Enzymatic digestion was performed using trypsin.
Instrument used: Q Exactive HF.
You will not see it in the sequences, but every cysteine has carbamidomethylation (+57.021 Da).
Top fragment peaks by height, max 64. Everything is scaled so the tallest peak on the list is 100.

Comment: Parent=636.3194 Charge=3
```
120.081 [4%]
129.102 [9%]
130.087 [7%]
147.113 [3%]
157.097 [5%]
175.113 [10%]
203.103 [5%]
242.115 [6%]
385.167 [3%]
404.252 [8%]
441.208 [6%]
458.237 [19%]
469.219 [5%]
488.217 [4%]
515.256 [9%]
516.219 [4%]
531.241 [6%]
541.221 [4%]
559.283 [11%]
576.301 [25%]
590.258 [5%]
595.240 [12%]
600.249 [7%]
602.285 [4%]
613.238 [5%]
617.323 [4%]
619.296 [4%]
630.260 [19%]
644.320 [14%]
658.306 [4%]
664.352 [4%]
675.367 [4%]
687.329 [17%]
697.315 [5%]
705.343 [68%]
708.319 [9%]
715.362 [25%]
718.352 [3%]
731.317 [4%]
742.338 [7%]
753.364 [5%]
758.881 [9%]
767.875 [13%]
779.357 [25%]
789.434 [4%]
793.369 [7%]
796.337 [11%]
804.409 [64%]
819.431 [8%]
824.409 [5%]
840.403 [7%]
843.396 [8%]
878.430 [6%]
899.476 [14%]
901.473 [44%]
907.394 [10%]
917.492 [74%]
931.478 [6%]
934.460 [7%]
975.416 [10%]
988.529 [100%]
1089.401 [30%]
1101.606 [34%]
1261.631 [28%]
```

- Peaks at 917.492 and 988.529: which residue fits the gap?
  Gap: 71.037 | Match: alanine (A) | Residue mass: 71.037

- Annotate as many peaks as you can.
  m/z 988.529: y9
m/z 917.492: y8
m/z 705.343: y6
m/z 804.409: y7
m/z 1101.606: y10
m/z 1261.631: y11
m/z 576.301: y5
m/z 687.329: y6-H2O
m/z 899.476: y8-H2O
m/z 767.875: y14^2
m/z 129.102: y1-H2O
m/z 758.881: y14-H2O^2
m/z 404.252: y3
m/z 130.087: y1-NH3
m/z 242.115: b3-H2O
m/z 824.409: y15^2
m/z 203.103: b2
m/z 147.113: y1

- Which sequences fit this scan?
  TTGLEGSCLALVEGDKEK
How sure: confident, 99%

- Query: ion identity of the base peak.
  The ion y9 gives the peak at m/z 988.529; it corresponds to the last 9 residues (ALVEGDKEK), charge 1+.

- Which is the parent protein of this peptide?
  CBM20 domain-containing protein (PPAR00522_LOCUS4913, A0A7S0YC84, Polytomella parva), residues 243 to 260.

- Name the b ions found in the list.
  b2.